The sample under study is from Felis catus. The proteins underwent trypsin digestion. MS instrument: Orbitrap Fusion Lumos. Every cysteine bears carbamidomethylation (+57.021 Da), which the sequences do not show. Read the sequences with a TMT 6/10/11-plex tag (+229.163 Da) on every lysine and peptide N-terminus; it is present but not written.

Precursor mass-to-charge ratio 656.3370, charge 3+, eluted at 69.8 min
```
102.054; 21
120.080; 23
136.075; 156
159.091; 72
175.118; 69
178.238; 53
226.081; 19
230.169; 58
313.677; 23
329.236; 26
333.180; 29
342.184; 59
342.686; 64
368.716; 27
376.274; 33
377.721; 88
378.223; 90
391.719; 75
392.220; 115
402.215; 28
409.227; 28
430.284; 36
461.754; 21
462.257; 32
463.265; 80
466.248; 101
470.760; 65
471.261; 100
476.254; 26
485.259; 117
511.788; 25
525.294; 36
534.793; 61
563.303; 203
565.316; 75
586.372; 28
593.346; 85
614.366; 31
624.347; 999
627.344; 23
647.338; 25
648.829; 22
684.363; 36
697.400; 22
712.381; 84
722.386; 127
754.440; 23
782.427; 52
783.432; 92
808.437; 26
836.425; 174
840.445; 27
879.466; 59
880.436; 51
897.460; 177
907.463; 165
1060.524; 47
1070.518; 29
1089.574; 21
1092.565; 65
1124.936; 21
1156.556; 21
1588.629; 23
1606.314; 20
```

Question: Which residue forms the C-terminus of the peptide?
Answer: Arginine (R).

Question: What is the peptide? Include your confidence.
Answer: VTYENAYGQFVGPHR
Confidence in the match: very high
Runners-up: n/a

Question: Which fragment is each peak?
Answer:
102.054 imm(E)
120.080 imm(F)
136.075 imm(Y)
175.118 y1
230.169 intact tag
329.236 b1
409.227 y3
430.284 b2
466.248 y4
565.316 y5
593.346 b3
712.381 y6
722.386 b4
808.437 a5
836.425 b5
840.445 y7
879.466 a6
880.436 y8-NH3
897.460 y8
907.463 b6
1060.524 y9
1070.518 b7